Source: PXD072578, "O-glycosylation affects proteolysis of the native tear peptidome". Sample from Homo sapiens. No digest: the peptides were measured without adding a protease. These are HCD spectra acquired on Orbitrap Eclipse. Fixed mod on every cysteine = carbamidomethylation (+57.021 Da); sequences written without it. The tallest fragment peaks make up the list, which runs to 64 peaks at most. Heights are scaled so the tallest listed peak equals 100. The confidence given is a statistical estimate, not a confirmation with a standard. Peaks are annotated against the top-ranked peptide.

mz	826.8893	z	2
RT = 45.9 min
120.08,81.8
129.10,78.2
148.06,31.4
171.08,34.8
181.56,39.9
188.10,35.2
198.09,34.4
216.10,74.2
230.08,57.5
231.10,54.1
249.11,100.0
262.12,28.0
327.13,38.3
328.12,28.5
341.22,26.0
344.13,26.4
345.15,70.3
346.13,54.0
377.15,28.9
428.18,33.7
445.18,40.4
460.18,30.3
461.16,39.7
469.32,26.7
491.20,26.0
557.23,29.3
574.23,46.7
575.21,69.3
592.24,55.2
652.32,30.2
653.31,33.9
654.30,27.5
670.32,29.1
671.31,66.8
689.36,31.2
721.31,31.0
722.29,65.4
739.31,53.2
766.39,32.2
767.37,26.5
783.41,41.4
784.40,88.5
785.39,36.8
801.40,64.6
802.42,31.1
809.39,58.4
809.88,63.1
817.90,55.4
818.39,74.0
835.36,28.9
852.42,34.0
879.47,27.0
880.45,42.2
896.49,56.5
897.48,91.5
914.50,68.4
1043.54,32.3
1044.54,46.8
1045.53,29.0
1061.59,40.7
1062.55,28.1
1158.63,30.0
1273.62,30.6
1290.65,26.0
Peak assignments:
148.06,y1
249.11,y2
592.24,y5
216.10,b2
345.15,b3
801.40,b7
914.50,b8
1290.65,b11
231.10,y2-H2O
346.13,y3-NH3
460.18,y4-H2O
461.16,y4-NH3
575.21,y5-NH3
835.36,y7-NH3
198.09,b2-H2O
327.13,b3-H2O
328.12,b3-NH3
428.18,b4-H2O
670.32,b6-H2O
671.31,b6-NH3
783.41,b7-H2O
784.40,b7-NH3
896.49,b8-H2O
897.48,b8-NH3
1043.54,b9-H2O
1044.54,b9-NH3
1273.62,b11-NH3
188.10,a2
817.90,p-H2O(2+)
818.39,p-NH3(2+)
230.08,internal-ND
262.12,internal-FN
344.13,internal-NDN
377.15,internal-FND
469.32,internal-KNLL
120.08,Imm-F
Peptide: QSETKNLLFNDNTE [99%]
PTMs: none | Monoisotopic mass: 1651.7689 Da | Explained intensity: 63% | Cleavages seen: 8 of 13 | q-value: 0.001 | Source protein: Lactotransferrin (LTF, P02788) | Protein positions: 654-667 | Organism: Homo sapiens | Stretches of unproven order: Q1-S2, T4-L7, N10-D11